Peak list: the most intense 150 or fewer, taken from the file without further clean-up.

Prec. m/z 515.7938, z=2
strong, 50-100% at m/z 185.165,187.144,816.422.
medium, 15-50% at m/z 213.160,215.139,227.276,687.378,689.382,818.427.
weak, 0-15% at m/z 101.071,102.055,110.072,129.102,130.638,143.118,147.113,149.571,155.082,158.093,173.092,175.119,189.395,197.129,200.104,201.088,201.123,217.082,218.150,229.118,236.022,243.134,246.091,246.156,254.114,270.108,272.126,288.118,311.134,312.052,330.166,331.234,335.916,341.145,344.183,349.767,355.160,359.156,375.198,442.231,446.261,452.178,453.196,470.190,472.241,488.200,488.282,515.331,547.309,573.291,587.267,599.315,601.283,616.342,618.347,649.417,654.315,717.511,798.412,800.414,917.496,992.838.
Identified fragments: 147.11 is y1; 218.15 is y2; 331.23 is y3; 446.26 is y4; 547.31 is y5; 618.35 is y6; 689.38 is y7; 818.43 is y8; 917.50 is y9; 213.16 is b2; 129.10 is y1-H2O; 201.12 is y2-NH3; 800.41 is y8-H2O; 185.17 is a2; 254.11 is internal-EAA-H2O; 270.11 is internal-ATD-H2O; 272.13 is internal-EAA; 288.12 is internal-ATD; 330.17 is internal-TDI; 359.16 is internal-AATD; 102.06 is Imm-E
Candidate: LVEAATDIAK 0.99
Elemental formula: C45H79N11O16
Monoisotopic mass: 1029.5706 Da
Mass error: +2.3 ppm
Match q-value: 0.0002
Measured neutral mass: 1029.573 Da
Peptide ends: one end was not made by the enzyme

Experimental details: Digestion protease: trypsin. The experiment used HCD for fragmentation.